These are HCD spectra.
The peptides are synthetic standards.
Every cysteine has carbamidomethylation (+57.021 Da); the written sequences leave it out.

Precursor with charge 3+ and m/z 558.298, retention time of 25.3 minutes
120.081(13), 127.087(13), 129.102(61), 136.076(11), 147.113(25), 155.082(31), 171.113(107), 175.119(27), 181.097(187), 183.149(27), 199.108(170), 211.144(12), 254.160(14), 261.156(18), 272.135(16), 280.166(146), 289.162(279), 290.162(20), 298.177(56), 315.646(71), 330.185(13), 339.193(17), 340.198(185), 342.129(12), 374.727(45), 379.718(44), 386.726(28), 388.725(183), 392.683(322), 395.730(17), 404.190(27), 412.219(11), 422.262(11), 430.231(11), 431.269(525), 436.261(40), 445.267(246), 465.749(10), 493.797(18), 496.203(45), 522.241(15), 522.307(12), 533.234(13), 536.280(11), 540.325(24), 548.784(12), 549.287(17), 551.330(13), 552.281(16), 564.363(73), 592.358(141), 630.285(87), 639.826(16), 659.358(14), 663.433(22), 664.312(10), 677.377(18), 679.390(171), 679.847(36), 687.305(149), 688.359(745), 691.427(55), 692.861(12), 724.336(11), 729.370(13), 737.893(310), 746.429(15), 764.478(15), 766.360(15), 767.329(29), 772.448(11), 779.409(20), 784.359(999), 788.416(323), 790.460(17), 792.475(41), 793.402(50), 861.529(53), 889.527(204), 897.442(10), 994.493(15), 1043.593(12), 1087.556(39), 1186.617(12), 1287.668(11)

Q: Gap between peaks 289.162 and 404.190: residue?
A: A residue mass of 115.027, that of aspartate (D), matches the observed gap of 115.028.

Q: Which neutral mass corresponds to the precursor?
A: 1671.872 Da, where the mass equals 3 times (m/z − 1.00728).

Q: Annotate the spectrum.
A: 175.119 = y(1) +R; 289.162 = y(2) +N; 404.190 = y(3) +D; 533.234 = y(4) +E; 630.285 = y(5) +P; 315.646 = y(5)²⁺; 687.305 = y(6) +G; 784.359 = y(7) +P; 392.683 = y(7)²⁺; 897.442 = y(8) +L; 994.493 = y(9) +P; 639.826 = y(11)²⁺ +RQ; 688.359 = y(12)²⁺ +P; 737.893 = y(13)²⁺ +V; 788.416 = y(14)²⁺ +T; 199.108 = b(2) +PT; 298.177 = b(3) +V; 551.330 = b(5) +PR; 679.390 = b(6) +Q; 340.198 = b(6)²⁺; 388.725 = b(7)²⁺ +P; 889.527 = b(8) +L; 445.267 = b(8)²⁺; 493.797 = b(9)²⁺ +P; 1043.593 = b(10) +G; 522.307 = b(10)²⁺; 692.861 = b(13)²⁺ +PED; 272.135 = y(2)-NH3; 767.329 = y(7)-NH3; 679.847 = y(12)-NH3²⁺; 779.409 = y(14)-H2O²⁺; 181.097 = b(2)-H2O; 280.166 = b(3)-H2O; 379.718 = b(7)-H2O²⁺; 436.261 = b(8)-H2O²⁺; 171.113 = a(2); 861.529 = a(8); 127.087 = internal PG-CO; 155.082 = internal PG; 183.149 = internal PL-CO; 211.144 = internal PL; 254.160 = internal PR; 342.129 = internal PED; 496.203 = internal PGPED; 592.358 = internal PRQPL

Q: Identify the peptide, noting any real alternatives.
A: PTVPRQPLPGPEDNR
Certainty: secure
Not ruled out: none

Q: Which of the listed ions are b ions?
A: b2, b3, b5, b6, b7, b8, b9, b10 and b13.